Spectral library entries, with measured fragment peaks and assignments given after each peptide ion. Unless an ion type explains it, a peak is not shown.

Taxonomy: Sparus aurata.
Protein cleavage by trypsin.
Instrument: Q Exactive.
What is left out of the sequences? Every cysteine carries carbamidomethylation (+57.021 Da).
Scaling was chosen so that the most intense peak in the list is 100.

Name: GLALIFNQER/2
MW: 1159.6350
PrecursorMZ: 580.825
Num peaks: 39
84.045 4 immonium E-H2O
86.097 100 immonium L/I
101.071 4 immonium Q
102.055 3 immonium E
112.087 1 immonium R-NH3
120.081 7 immonium F
143.117 38 a2
157.133 12 int. LA-CO
158.092 3 y1-NH3
171.112 53 b2
175.118 15 y1
185.128 11 int. LA
199.180 10 int. LI-CO
214.154 2 a3
227.174 4 int. LI
233.164 2 int. IF-CO
242.149 76 b3
243.108 2 int. NQ
258.108 1 int. QE
261.159 2 int. IF
287.134 1 y2-NH3
298.212 2 int. LAL
304.160 3 y2
327.238 12 a4
355.232 17 b4
390.176 1 int. FNQ
403.710 1 y6++
415.192 2 y3-NH3
432.218 3 y3
440.323 3 a5
468.316 1 b5
529.234 3 y4-NH3
546.261 16 y4
676.301 4 y5-NH3
693.328 72 y5
789.381 2 y6-NH3
806.412 53 y6
919.495 16 y7
990.532 14 y8
Estimated probability: 99%

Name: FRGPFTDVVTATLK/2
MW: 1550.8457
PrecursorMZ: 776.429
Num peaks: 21
120.080 100 immonium F
129.102 74 y1-H2O
130.086 39 y1-NH3
147.112 61 y1
242.185 8 y2-H2O
260.196 27 y2
287.148 10 b2-NH3
361.243 16 y3
432.281 7 y4
460.732 7 b8++
533.327 9 y5
551.785 13 b10-H2O++
560.791 9 b10++
767.422 14 precursor-H2O++
821.387 26 b7
920.458 26 b8
991.535 7 a9
1019.525 21 b9
1274.651 8 b12-H2O
1275.650 8 b12-H2O isotope
1292.656 16 b12
Estimated probability: 99%

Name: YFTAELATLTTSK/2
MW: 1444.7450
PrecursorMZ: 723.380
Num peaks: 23
102.055 16 immonium E
120.080 97 immonium F
129.102 40 y1-H2O
130.086 14 y1-NH3
136.075 100 immonium Y
147.112 29 y1
234.143 9 y2
283.142 67 a2
302.132 8 int. TAE
311.137 29 b2
335.191 9 y3
385.206 5 int. AELA
394.174 10 b3-H2O
412.185 8 b3
436.238 13 y4
449.200 5 int. FTAE
549.321 6 y5
650.368 14 y6
721.405 22 y7
834.487 19 y8
963.531 20 y9
1034.575 18 y10
1135.617 26 y11
Estimated probability: 99%

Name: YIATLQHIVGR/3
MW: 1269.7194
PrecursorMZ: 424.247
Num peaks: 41
101.071 10 immonium Q
110.071 23 immonium H
112.087 2 immonium R-NH3
129.102 16 int. VG-CO
136.075 100 immonium Y
145.096 6 int. AT-CO
155.081 2 int. AT-H2O
157.096 3 int. VG
157.133 4 int. IA-CO
158.092 3 y1-NH3
173.091 7 int. AT
175.118 14 y1
185.128 4 int. IA
187.143 6 int. TL-CO
197.127 10 int. TL-H2O
215.113 2 y2-NH3
215.138 19 int. TL
223.154 8 int. HI-CO
232.139 7 y2
242.148 5 int. LQ
249.158 47 a2
251.149 7 int. HI
268.164 9 int. IAT-H2O
277.152 5 b2
286.174 2 int. IAT
291.178 9 y5++
331.207 13 y3
346.692 5 y6-NH3++
355.207 2 y6++
379.207 3 int. LQH
411.749 6 y7++
444.291 16 y4
462.272 8 y8++
488.785 5 y9-H2O++
497.791 12 y9++
554.332 2 y10++
581.348 28 y5
692.378 4 y6-NH3
709.406 16 y6
822.489 7 y7
923.537 2 y8
Estimated probability: 99%

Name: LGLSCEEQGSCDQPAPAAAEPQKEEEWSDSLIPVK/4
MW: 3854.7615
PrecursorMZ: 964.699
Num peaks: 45
276.063 11 int. CD
284.195 3 b3
311.170 9 int. APAA
337.184 5 int. PAPA
343.232 100 y3
354.211 4 int. PQK
363.094 4 int. SCD
371.226 5 b4
404.122 9 int. CDQ
420.116 6 int. GSCD
440.212 22 int. PAAAE
456.316 9 y4
491.151 4 int. SCDQ
656.429 8 y6
660.297 9 b6
741.334 3 int. PQKEEE
742.034 6 y20+++
771.456 4 y7
789.341 8 b7
858.487 10 y8
892.953 15 y15++
899.385 7 b8-H2O
917.396 19 b8
948.467 4 y16-H2O++
957.477 3 y16++
974.420 9 b9
1028.507 7 y18++
1029.013 10 y18++ isotope
1043.438 9 b10-H2O
1044.560 10 y9
1061.445 5 b10
1064.022 6 y19++
1104.044 5 y20-NH3++
1112.555 66 y20++
1148.073 8 y21++
1173.601 3 y10
1196.598 27 y22++
1336.510 11 b12
1431.687 5 y12
1446.539 6 b13-H2O
1464.565 15 b13
1465.563 16 b13 isotope
1559.787 4 y13
1632.641 5 b15
1784.897 16 y15
Estimated probability: 99%